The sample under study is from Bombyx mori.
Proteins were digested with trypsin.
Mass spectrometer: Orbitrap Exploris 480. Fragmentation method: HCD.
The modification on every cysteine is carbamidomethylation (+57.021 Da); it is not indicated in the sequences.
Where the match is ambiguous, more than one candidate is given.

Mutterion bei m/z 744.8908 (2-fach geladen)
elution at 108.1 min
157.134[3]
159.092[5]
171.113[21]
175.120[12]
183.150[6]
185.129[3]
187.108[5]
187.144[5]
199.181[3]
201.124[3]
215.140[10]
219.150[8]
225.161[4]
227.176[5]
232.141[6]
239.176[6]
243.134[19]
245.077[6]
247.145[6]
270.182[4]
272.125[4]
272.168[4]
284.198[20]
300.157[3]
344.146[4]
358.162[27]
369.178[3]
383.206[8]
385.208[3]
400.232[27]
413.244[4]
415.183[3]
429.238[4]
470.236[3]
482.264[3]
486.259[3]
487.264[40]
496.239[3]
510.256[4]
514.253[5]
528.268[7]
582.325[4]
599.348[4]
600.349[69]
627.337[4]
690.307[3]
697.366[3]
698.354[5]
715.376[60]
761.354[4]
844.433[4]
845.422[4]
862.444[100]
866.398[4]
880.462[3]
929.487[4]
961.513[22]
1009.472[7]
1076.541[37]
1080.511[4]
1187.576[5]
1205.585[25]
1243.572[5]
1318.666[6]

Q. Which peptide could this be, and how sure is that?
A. GLLEDVFN[Deamidated]LSPAGR
Confidence: 99%

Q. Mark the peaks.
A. [(175.120, "y1"), (232.141, "y2"), (400.232, "y4"), (487.264, "y5"), (600.349, "y6"), (715.376, "y7"), (862.444, "y8"), (961.513, "y9"), (1076.541, "y10"), (1205.585, "y11"), (1318.666, "y12"), (171.113, "b2"), (284.198, "b3"), (413.244, "b4"), (528.268, "b5"), (627.337, "b6"), (383.206, "y4-NH3"), (470.236, "y5-NH3"), (697.366, "y7-H2O"), (698.354, "y7-NH3"), (844.433, "y8-H2O"), (845.422, "y8-NH3"), (1187.576, "y11-H2O"), (510.256, "b5-H2O"), (199.181, "int LL-CO"), (201.124, "int LS"), (215.140, "int LE-CO"), (219.150, "int VF-CO"), (227.176, "int LL"), (243.134, "int LE"), (245.077, "int ED"), (247.145, "int VF"), (344.146, "int EDV"), (358.162, "int LED")]